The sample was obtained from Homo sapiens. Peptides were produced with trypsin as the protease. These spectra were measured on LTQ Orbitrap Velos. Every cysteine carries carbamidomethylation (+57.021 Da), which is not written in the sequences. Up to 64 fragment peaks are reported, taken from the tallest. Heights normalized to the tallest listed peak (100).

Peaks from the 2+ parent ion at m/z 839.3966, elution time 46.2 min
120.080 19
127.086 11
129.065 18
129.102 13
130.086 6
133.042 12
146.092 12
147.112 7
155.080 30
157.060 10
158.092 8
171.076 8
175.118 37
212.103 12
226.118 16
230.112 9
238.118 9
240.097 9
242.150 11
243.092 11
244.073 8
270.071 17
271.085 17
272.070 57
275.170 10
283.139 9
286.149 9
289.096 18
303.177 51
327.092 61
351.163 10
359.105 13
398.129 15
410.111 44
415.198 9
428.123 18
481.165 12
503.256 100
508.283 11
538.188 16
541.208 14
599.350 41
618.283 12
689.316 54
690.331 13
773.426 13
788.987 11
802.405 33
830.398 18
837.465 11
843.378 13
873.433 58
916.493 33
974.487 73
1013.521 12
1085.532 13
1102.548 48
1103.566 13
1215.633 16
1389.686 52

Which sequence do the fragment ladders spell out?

Neutral mass 1676.779 Da (precursor m/z 839.3966, 2+).

Here is the y series, read from the C-terminus and starting from water plus a proton (19.018):
y1 175.118: +156.100 = R
y2 303.177: +128.059 = Q
y4 503.256: +200.079 = a gap (could be A + E, in either order)
y5 618.283: +115.027 = D
y6 689.316: +71.033 = A
y7 802.405: +113.089 = L/I
y8 873.433: +71.028 = A
y9 974.487: +101.054 = T
y10 1102.548: +128.061 = Q
y11 1215.633: +113.085 = L/I
y13 1389.686: +174.053 = maybe S + S
Remaining mass between the last y ion and MH+: 288.10 = a gap (could be C(+57.02) + Q, in either order)

What the steps support is {288.10}{174.053}LQTALAD{200.079}QR; they leave the rest open. I and L are not distinguished.

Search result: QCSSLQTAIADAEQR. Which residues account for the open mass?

288.10 = QC[Carbamidomethyl] (calculated 288.089)
174.053 = SS (calculated 174.064)
200.079 = AE (calculated 200.080)
Total: 1676.779 Da calculated, 1676.779 Da from the precursor.

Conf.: confident, 99%
Fragment matches: 133.042 is immonium C(cam), 158.092 is y1-NH3, 175.118 is y1, 212.103 is internal QT-H2O, 230.112 is internal QT, 242.150 is internal LQ, 271.085 is b2-H2O, 272.070 is b2-NH3, 286.149 is y2-NH3, 289.096 is b2, 303.177 is y2, 359.105 is b3-NH3, 415.198 is y3-NH3, 503.256 is y4, 618.283 is y5, 689.316 is y6, 802.405 is y7, 830.398 is precursor-H2O++, 873.433 is y8, 974.487 is y9, 1085.532 is y10-NH3, 1102.548 is y10, 1215.633 is y11, 1389.686 is y13